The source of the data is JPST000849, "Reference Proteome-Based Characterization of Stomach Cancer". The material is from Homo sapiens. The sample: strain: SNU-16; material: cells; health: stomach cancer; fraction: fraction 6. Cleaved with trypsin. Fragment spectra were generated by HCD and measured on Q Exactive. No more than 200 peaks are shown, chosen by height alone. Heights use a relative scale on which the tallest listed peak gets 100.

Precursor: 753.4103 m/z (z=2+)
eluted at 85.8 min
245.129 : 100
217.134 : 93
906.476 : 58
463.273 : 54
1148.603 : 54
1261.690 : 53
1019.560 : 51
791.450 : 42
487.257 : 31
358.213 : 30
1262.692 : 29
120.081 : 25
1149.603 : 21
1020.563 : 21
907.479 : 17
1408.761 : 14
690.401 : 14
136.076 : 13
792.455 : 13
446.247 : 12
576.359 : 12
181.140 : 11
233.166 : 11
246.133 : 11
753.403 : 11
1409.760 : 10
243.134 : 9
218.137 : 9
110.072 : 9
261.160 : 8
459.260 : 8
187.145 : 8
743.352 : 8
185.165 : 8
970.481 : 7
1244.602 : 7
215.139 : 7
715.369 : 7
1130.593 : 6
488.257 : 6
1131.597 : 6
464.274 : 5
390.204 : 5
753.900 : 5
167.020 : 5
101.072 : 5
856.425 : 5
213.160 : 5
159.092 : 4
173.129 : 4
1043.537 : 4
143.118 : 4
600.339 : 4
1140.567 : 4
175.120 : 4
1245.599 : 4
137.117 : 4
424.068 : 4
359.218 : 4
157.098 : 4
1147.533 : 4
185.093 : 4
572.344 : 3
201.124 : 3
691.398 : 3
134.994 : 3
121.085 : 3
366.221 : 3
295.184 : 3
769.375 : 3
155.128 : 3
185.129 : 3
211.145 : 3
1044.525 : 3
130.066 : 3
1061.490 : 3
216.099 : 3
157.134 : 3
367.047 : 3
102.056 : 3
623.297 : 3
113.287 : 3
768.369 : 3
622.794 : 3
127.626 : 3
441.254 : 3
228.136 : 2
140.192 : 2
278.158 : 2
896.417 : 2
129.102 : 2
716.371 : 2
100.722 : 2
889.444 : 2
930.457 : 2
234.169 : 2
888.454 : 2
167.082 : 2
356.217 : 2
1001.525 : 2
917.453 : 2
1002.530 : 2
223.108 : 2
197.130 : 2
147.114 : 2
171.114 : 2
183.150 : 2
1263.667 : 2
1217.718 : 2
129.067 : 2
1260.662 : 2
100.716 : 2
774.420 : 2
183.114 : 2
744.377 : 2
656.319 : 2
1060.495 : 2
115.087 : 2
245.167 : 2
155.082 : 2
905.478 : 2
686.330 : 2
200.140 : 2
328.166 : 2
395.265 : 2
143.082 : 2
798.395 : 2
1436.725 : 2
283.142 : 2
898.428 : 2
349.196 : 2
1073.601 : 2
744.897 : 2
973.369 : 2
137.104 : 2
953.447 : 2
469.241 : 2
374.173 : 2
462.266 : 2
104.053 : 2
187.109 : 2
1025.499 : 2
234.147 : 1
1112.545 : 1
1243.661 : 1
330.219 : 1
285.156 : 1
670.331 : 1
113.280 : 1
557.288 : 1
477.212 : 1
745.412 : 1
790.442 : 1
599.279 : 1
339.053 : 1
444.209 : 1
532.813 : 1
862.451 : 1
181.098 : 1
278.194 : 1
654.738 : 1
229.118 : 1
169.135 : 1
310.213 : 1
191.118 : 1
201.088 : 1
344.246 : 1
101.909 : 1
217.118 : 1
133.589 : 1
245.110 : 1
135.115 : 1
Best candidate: PFLELDTNLPANR[Label:13C(6)] - secure, 99%
Modified residues: a heavy SILAC label on R13
Molecular formula: C61[13C]6H106N18O21
Matched intensity: 76%
Backbone bonds with an ion: 12 of 12
Measured neutral mass: 1504.806 Da
Residues whose order the peaks leave open: none
Peak labels: y1 (181.14), y2 (295.18), y3 (366.22), y4 (463.27), y5 (576.36), y6 (690.40), y7 (791.45), y8 (906.48), y9 (1019.56), y10 (1148.60), y11 (1261.69), y12 (1408.76), b2 (245.13), b3 (358.21), b4 (487.26), b5 (600.34), b6 (715.37), b8 (930.46), b9 (1043.54), y2-NH3 (278.16), y3-NH3 (349.20), y4-NH3 (446.25), y7-NH3 (774.42), y8-NH3 (889.44), y10-H2O (1130.59), b4-H2O (469.24), a2 (217.13), a3 (330.22), a4 (459.26), a5 (572.34), precursor-NH3²⁺ (744.90), LP-CO internal (183.15), NL-CO internal (200.14), LD-CO internal (201.12), LP internal (211.15), LE-CO internal (215.14), TN internal (216.10), NL internal (228.14), LD internal (229.12), FL-CO internal (233.17), LE internal (243.13), FL internal (261.16), PAN internal (283.14), LEL internal (356.22), FLE internal (390.20), LDTN internal (444.21), imm E (102.06), imm F (120.08), imm F isotope (121.09), a2 isotope (218.14), FL-CO internal isotope (234.17), b2 isotope (246.13), b3 isotope (359.22), y4 isotope (464.27), b4 isotope (488.26), y6 isotope (691.40), b6 isotope (716.37), y7 isotope (792.46), y8 isotope (907.48), y9 isotope (1020.56), y10-H2O isotope (1131.60), y10 isotope (1149.60), y11 isotope (1262.69), y12 isotope (1409.76)